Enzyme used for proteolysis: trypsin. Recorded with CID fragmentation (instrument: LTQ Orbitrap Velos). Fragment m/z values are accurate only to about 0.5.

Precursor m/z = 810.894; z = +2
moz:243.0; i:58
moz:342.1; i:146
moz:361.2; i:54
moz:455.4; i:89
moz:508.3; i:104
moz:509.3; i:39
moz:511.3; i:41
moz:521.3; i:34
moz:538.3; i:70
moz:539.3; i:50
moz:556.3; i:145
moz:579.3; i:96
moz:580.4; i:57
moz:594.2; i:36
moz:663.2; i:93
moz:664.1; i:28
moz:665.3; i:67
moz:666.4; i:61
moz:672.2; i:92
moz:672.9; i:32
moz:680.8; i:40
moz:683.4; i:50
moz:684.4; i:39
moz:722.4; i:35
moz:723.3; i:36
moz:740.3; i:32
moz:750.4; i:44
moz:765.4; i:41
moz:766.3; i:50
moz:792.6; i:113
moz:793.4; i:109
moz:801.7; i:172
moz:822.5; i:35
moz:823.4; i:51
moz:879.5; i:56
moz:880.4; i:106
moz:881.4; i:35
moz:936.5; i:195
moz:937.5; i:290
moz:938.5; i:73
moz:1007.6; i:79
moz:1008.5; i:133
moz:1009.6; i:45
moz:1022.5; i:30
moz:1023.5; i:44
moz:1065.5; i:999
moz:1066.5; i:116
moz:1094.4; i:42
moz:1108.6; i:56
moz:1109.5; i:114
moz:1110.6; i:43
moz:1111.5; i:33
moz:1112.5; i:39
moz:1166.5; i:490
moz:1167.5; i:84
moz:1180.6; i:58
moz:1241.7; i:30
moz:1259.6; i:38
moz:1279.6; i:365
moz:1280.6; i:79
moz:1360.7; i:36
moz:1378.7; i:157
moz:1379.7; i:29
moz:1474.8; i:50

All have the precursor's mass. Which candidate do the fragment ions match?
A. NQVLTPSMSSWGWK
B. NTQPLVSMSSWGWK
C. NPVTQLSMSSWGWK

NQVLTPSMSSWGWK, choice A.

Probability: 0.99
Matched peaks: 243.0 -> b2, 342.1 -> b3, 455.4 -> b4, 538.3 -> b5-H2O, 556.3 -> b5, 663.2 -> y5, 664.1 -> y5 isotope, 722.4 -> b7-H2O, 723.3 -> b7-NH3, 740.3 -> b7, 750.4 -> y6, 801.7 -> precursor-H2O 2+, 1065.5 -> y9, 1066.5 -> y9 isotope, 1166.5 -> y10, 1167.5 -> y10 isotope, 1279.6 -> y11, 1280.6 -> y11 isotope, 1360.7 -> y12-H2O, 1378.7 -> y12, 1379.7 -> y12 isotope, 1474.8 -> b13